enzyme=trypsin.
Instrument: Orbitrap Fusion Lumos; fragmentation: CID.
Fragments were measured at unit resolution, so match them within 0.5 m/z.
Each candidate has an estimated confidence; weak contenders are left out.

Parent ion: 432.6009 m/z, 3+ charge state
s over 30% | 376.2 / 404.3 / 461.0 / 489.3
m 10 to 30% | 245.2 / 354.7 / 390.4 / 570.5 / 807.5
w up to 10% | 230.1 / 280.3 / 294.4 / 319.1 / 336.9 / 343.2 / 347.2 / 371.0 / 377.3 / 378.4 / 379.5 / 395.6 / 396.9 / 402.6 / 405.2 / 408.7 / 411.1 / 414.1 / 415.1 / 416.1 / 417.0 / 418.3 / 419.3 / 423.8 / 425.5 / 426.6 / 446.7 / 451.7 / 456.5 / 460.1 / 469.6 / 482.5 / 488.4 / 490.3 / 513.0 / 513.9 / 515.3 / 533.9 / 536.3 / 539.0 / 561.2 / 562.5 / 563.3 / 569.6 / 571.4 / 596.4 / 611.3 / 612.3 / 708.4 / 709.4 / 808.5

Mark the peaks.
* 376.2 = y1
* 489.3 = y2
* 245.2 = y2++
* 343.2 = y4++
* 611.3 = b5
* 708.4 = b6
* 354.7 = b6++
* 807.5 = b7
* 404.3 = b7++
* 461.0 = b8++
* 377.3 = y1 M+1
* 490.3 = y2 M+1
* 612.3 = b5 M+1
* 709.4 = b6 M+1
* 808.5 = b7 M+1

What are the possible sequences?
1. LRPEDPVLK[+229.1629] | 98%

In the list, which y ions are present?
y1, y2 and y4.